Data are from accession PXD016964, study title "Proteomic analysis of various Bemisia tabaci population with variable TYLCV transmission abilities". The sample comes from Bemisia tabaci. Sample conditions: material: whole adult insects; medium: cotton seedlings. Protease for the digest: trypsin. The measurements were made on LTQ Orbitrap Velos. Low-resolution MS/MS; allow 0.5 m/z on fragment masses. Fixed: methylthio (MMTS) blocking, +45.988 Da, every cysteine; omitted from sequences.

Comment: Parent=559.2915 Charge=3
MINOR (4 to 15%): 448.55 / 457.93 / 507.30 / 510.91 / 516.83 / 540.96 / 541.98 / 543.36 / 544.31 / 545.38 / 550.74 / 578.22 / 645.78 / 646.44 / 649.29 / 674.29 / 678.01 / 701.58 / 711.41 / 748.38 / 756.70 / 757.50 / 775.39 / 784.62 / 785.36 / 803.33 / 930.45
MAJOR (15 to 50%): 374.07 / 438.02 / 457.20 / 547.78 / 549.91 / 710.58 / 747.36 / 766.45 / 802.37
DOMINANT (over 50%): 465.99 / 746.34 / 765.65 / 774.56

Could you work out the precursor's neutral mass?
Computed: 1674.853 Da. Method: (m/z − 1.00728) × 3.

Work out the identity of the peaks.
y8 at 746.34, y16^2 at 774.56, b16^2 at 765.65, b9^2 at 465.99, y15^2 at 710.58, b8 at 802.37, y8 M+1 at 747.36, y8^2 at 374.07, b9-17^2 or b9-18^2 at 457.20, y9^2 at 438.02, b11^2 at 549.91, b9 at 930.45, y14^2 at 645.78, b8 M+1 at 803.33, b7 at 674.29, y6 at 578.22, b11-18^2 at 540.96, y7 at 649.29, y16^3 at 516.83, y5 at 507.30

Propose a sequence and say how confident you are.
1) KQEGSGSKKPAAGSSEK	99%